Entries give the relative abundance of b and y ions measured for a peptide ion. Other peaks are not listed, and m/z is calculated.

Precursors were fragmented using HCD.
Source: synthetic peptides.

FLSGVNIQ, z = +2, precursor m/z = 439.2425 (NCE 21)
```
147.076   100 (y1)
260.160   24 (y2)
261.160   22 (b2)
374.203   14 (y3)
504.282   13 (b5)
617.325   12 (y6)
618.325   36 (b6)
731.409   23 (b7)
```

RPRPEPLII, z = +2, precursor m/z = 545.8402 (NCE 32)
```
132.102   100 (y1)
245.186   42 (y2)
254.161   17 (b2)
318.682   48 (b5^2+)
367.209   11 (b6^2+)
410.262   32 (b3)
423.751   91 (b7^2+)
455.323   28 (y4)
480.293   71 (b8^2+)
636.358   28 (b5)
681.418   10 (y6)
837.519   11 (y7)
846.494   24 (b7)
934.572   44 (y8)
```

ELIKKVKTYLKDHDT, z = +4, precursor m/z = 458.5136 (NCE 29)
```
120.066   100 (y1)
235.092   30 (y2)
243.134   15 (b2)
372.151   10 (y3)
446.214   10 (y7^2+)
449.914   5 (y11^3+)
487.178   25 (y4)
492.612   35 (y12^3+)
496.738   10 (y8^2+)
530.307   60 (y13^3+)
532.987   15 (b13^3+)
560.785   20 (y9^2+)
568.001   15 (y14^3+)
571.330   90 (b14^3+)
610.320   10 (y10^2+)
615.273   25 (y5)
674.367   25 (y11^2+)
728.357   5 (y6)
738.414   10 (y12^2+)
```

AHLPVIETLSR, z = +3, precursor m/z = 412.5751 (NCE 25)
```
175.119   9 (y1)
188.121   1 (y3^2+)
209.103   16 (b2)
238.645   5 (y4^2+)
262.151   27 (y2)
322.187   49 (b3)
359.708   2 (y6^2+)
375.235   23 (y3)
419.240   7 (b4)
476.283   70 (y4)
518.309   100 (b5)
582.840   3 (y10^2+)
605.325   74 (y5)
631.393   23 (b6)
718.409   8 (y6)
760.435   7 (b7)
861.483   1 (b8)
```

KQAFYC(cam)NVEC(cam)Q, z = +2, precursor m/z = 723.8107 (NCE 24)
```
147.076   70 (y1)
257.161   2 (b2)
307.107   100 (y2)
328.198   9 (b3)
436.150   21 (y3)
456.705   2 (b7^2+)
475.266   19 (b4)
506.239   8 (b8^2+)
535.218   5 (y4)
570.761   8 (b9^2+)
638.330   21 (b5)
649.261   6 (y5)
650.776   10 (b10^2+)
798.360   10 (b6)
809.292   12 (y6)
912.403   9 (b7)
972.355   8 (y7)
1011.472   31 (b8)
1119.423   3 (y8)
1140.514   57 (b9)
1190.460   2 (y9)
1300.545   17 (b10)
```

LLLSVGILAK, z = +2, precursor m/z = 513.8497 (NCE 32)
```
147.113   3 (y1)
218.150   6 (y2)
227.175   57 (b2)
331.234   15 (y3)
340.259   3 (b3)
400.766   1 (y8^2+)
444.318   3 (y4)
501.340   18 (y5)
583.381   3 (b6)
600.408   16 (y6)
687.440   57 (y7)
800.524   100 (y8)
913.608   13 (y9)
```

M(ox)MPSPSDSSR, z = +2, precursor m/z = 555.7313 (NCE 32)
```
175.119   1 (y1)
279.083   13 (b2)
324.651   10 (y6^2+)
349.183   8 (y3)
368.167   1 (y7^2+)
416.693   14 (y8^2+)
551.242   1 (y5)
648.295   23 (y6)
735.327   8 (y7)
832.380   100 (y8)
963.420   3 (y9)
```

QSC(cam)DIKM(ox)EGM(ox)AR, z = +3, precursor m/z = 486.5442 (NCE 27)
```
175.119   3 (y1)
216.098   8 (b2)
225.610   2 (y4^2+)
246.156   5 (y2)
363.649   16 (y6^2+)
393.191   8 (y3)
427.697   82 (y7^2+)
450.213   41 (y4)
484.239   100 (y8^2+)
491.155   7 (b4)
541.752   60 (y9^2+)
579.255   33 (y5)
604.240   3 (b5)
621.767   46 (y10^2+)
665.283   33 (y11^2+)
726.291   26 (y6)
854.386   3 (y7)
```

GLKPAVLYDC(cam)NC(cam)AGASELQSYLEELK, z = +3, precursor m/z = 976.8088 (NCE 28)
```
147.113   20 (y1)
171.113   2 (b2)
260.197   32 (y2)
299.208   6 (b3)
389.239   29 (y3)
396.261   37 (b4)
467.298   8 (b5)
505.264   2 (y8^2+)
518.282   48 (y4)
561.806   3 (y9^2+)
566.366   43 (b6)
616.311   5 (b11^2+)
631.366   47 (y5)
669.843   1 (y11^2+)
679.450   38 (b7)
696.326   8 (b12^2+)
731.844   3 (b13^2+)
760.355   2 (b14^2+)
769.391   2 (y14^2+)
794.429   38 (y6)
795.874   3 (b15^2+)
839.390   1 (b16^2+)
842.513   18 (b8)
849.406   2 (y15^2+)
881.461   100 (y7)
903.911   3 (b17^2+)
906.428   1 (y16^2+)
957.540   15 (b9)
960.453   3 (b18^2+)
1009.520   65 (y8)
1067.998   3 (b20^2+)
1117.571   9 (b10)
1122.604   64 (y9)
1231.614   11 (b11)
1251.647   37 (y10)
1338.679   77 (y11)
1391.645   8 (b12)
1409.716   19 (y12)
1462.682   9 (b13)
1466.737   59 (y13)
1537.774   21 (y14)
1590.740   6 (b15)
1697.805   4 (y15)
1919.899   2 (b18)
```

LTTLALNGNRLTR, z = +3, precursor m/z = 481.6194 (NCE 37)
```
175.119   49 (y1)
215.139   40 (b2)
276.167   7 (y2)
358.712   3 (y6^2+)
389.251   4 (y3)
415.733   9 (y7^2+)
472.275   31 (y8^2+)
507.794   99 (y9^2+)
564.336   54 (y10^2+)
614.860   100 (y11^2+)
634.870   2 (b12^2+)
665.383   48 (y12^2+)
830.459   7 (y7)
1014.580   3 (y9)
1054.600   3 (b10)
1127.664   2 (y10)
```

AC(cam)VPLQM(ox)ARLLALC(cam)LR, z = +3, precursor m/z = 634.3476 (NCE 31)
```
175.119   2 (y1)
232.075   36 (b2)
331.143   5 (b3)
616.852   2 (y10^2+)
632.355   2 (y5)
680.881   5 (y11^2+)
737.423   4 (y12^2+)
745.439   3 (y6)
785.950   100 (y13^2+)
835.484   16 (y14^2+)
```

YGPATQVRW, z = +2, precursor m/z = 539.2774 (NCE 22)
```
205.097   17 (y1)
221.092   6 (b2)
318.145   3 (b3)
361.198   7 (y2)
389.182   6 (b4)
429.235   100 (y7^2+)
437.233   5 (b8^2+)
457.746   17 (y8^2+)
460.267   5 (y3)
490.230   2 (b5)
588.325   9 (y4)
618.288   2 (b6)
689.373   17 (y5)
717.357   2 (b7)
760.410   5 (y6)
857.463   10 (y7)
873.458   5 (b8)
914.484   8 (y8)
```

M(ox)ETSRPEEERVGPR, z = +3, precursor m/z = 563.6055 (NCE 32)
```
175.119   4 (y1)
277.085   4 (b2)
292.685   15 (y5^2+)
329.193   4 (y3)
357.206   100 (y6^2+)
421.728   20 (y7^2+)
428.262   8 (y4)
534.775   24 (y9^2+)
621.266   2 (b5)
631.278   4 (b10^2+)
656.342   1 (y11^2+)
706.866   5 (y12^2+)
718.319   1 (b6)
757.849   2 (b13^2+)
771.387   1 (y13^2+)
847.361   4 (b7)
976.404   14 (b8)
1105.447   2 (b9)
```